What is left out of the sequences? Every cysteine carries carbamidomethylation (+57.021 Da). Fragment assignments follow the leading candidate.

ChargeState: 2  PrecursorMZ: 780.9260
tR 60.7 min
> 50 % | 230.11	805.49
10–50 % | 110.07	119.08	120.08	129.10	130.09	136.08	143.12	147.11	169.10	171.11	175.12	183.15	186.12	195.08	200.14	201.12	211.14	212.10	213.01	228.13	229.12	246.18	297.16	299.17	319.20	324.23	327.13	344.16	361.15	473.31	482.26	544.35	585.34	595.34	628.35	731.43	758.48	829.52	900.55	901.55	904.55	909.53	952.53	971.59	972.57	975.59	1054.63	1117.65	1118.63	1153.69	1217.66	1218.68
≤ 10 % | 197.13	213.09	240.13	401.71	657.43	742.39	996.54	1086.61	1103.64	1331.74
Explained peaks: {"y1": 147.11, "y2": 246.18, "y4": 473.31, "y5": 544.35, "y6": 657.43, "y7": 758.48, "y8": 829.52, "y9": 900.55, "y10": 971.59, "y11": 1118.63, "y13": 1331.74, "b2": 230.11, "b3": 344.16, "y1-H2O": 129.10, "y1-NH3": 130.09, "y11-CH4SO": 1054.63, "y12-CH4SO": 1153.69, "b2-H2O": 212.10, "b2-NH3": 213.09, "b3-NH3": 327.13, "internal-IAN": 299.17, "internal-NVM[Oxidation]": 361.15}
Sequence: TQNVM[Oxidation]AAATIANIVK, 99%
Formula: C66H117N19O22S
Theoretical neutral mass: 1559.8341 Da
Mass error: +2.1 ppm
Backbone bonds with an ion: 12 of 14
Organism: Dreissena polymorpha
Neutral mass: 1559.837 Da

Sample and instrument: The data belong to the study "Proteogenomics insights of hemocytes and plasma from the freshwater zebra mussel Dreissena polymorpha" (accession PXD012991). Taxon: Dreissena polymorpha. Digest: trypsin. Spectra were acquired on Q Exactive.